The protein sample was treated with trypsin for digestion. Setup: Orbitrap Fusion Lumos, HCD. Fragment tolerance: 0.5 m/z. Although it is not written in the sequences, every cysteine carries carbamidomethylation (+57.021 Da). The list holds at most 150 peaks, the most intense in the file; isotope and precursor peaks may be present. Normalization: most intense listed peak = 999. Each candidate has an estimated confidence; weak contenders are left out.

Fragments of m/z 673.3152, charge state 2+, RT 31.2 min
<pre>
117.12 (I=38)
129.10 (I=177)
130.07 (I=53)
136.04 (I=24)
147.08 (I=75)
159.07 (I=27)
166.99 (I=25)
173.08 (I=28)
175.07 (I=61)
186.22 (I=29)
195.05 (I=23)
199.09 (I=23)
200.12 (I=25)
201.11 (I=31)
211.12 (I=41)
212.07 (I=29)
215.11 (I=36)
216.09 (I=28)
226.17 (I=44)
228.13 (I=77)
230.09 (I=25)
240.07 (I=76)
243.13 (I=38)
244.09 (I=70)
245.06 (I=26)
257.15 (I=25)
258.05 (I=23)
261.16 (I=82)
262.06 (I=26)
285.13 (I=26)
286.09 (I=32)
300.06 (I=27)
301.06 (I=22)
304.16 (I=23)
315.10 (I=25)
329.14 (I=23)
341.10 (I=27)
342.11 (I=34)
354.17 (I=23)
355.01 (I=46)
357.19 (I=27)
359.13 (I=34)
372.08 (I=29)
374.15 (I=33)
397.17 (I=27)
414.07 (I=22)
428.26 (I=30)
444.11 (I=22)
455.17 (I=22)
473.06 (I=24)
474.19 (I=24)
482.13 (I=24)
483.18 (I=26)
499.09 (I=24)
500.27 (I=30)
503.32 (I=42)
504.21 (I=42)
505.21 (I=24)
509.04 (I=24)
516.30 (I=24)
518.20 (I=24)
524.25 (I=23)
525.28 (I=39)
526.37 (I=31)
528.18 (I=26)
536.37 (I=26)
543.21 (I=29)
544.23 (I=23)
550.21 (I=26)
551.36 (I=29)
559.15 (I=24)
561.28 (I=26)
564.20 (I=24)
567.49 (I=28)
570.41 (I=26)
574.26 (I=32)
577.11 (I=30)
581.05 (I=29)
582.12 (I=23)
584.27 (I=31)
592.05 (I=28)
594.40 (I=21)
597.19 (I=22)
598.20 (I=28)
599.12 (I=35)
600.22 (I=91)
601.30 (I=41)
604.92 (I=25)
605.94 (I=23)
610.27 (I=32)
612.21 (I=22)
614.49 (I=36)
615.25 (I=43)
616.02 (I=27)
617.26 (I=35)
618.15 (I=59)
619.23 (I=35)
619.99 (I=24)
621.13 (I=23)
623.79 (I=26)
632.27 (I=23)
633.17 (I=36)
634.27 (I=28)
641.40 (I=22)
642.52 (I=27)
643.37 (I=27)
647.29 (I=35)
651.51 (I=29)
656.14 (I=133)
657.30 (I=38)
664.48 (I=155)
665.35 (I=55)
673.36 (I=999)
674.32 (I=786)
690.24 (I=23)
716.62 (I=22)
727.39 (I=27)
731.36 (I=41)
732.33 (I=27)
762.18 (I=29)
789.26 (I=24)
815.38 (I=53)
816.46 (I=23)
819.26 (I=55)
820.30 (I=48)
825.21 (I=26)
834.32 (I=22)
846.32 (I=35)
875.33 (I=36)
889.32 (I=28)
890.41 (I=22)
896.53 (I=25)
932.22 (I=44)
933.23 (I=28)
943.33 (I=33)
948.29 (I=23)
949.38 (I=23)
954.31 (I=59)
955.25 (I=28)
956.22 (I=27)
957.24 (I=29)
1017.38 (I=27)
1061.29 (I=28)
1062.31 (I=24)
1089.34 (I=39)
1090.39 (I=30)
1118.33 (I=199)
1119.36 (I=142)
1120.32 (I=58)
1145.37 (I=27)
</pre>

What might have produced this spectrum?
- QQDQDLDEINK: firm

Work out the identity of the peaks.
129.10 y1-H2O
147.08 y1
240.07 b2-NH3
257.15 b2
261.16 y2
354.17 b3-H2O
355.01 b3-NH3
372.08 b3
374.15 y3
482.13 b4-H2O
483.18 b4-NH3
500.27 b4
503.32 y4
597.19 b5-H2O
600.22 y5-H2O or y10-H2O^2+
615.25 b5
618.15 y5
664.48 precursor-H2O^2+
731.36 y6
846.32 y7
954.31 b8-H2O
1089.34 y9
1090.39 y9 iso1